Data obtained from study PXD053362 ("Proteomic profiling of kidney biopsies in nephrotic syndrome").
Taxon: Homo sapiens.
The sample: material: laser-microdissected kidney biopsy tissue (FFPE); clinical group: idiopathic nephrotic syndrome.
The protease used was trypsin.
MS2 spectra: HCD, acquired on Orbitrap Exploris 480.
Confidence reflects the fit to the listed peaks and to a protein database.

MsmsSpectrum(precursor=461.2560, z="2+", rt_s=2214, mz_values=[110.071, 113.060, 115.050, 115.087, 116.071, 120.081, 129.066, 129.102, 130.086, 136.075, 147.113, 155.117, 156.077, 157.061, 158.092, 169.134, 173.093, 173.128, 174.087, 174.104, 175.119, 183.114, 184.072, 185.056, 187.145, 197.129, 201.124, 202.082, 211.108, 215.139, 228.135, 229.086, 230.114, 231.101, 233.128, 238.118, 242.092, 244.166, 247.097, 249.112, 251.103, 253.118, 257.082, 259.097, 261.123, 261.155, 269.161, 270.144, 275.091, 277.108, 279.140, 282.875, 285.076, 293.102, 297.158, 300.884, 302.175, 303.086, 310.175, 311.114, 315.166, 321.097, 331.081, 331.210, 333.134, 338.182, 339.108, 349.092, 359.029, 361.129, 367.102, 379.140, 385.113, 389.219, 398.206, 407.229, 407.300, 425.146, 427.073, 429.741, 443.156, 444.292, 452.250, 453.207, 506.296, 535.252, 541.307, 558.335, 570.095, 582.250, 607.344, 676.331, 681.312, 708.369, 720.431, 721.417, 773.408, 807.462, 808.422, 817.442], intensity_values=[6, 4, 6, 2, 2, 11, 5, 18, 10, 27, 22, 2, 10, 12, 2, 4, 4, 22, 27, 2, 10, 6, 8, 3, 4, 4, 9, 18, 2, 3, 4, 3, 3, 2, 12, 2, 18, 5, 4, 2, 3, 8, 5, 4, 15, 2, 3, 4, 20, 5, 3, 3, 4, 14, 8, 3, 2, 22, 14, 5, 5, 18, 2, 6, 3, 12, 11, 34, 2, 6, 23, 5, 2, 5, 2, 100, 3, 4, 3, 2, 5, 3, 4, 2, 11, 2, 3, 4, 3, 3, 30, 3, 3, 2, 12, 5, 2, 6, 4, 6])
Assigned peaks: 147.113 = y1; 310.175 = y2; 407.229 = y3; 506.296 = y4; 607.344 = y5; 720.431 = y6; 807.462 = y7; 202.082 = b2; 315.166 = b3; 129.102 = y1-H2O; 130.086 = y1-NH3; 389.219 = y3-H2O; 184.072 = b2-H2O; 185.056 = b2-NH3; 297.158 = b3-H2O; 398.206 = b4-H2O; 174.087 = a2; 452.250 = parent-H2O^2; 136.075 = imm(Y)
Putative IDs: {"NSITVPYK": "99%"}
Molecular formula: C42H68N10O13
Monoisotopic mass: 920.4967 Da
Mass error: +0.8 ppm
Cleavages seen: 7 of 7
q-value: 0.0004
Protein: Transcriptional activator protein Pur-alpha (PURA, Q00577)
Residues: 255-262
Taxon: Homo sapiens
Order not shown by the fragments: none